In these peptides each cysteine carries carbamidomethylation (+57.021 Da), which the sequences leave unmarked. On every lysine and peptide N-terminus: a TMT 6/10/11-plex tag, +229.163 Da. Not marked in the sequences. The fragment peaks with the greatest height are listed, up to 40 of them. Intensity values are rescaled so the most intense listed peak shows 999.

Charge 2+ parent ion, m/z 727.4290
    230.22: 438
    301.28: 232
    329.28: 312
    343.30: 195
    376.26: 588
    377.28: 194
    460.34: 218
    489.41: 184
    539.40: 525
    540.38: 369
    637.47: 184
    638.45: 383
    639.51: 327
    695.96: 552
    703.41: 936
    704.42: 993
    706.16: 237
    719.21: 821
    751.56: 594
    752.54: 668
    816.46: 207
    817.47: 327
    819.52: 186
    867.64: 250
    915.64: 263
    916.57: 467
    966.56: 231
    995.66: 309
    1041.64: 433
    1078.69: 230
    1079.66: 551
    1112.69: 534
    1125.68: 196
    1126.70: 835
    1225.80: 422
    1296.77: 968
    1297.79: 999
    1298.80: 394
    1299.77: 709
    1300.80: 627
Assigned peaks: y2+ +YK 539.40, y3+ +V 638.45, y4+ +I 751.56, y7+ +MQD 1125.68, b1+ +V 329.28, b2+ +M 460.34, b4+ +QD 703.41, b5+ +I 816.46, b6+ +V 915.64, b7+ +Y 1078.69, a1+ 301.28, y1+ or y4++ 376.26
Proposed peptide: VMQDIVYK [99%]
Formula: C61[13C]8H114N12[15N]2O17S | Calculated mass: 1452.8416 Da | Explained intensity: 26% | Cleavages seen: 6 of 7 | Measured neutral mass: 1452.843 Da

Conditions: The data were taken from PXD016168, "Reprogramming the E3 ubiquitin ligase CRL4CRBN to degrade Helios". The analysed material came from Homo sapiens. Protease used: trypsin. The mass spectrometer used was Orbitrap Fusion Lumos, with CID as the fragmentation method. MS2 resolution: low (0.5 m/z tolerance).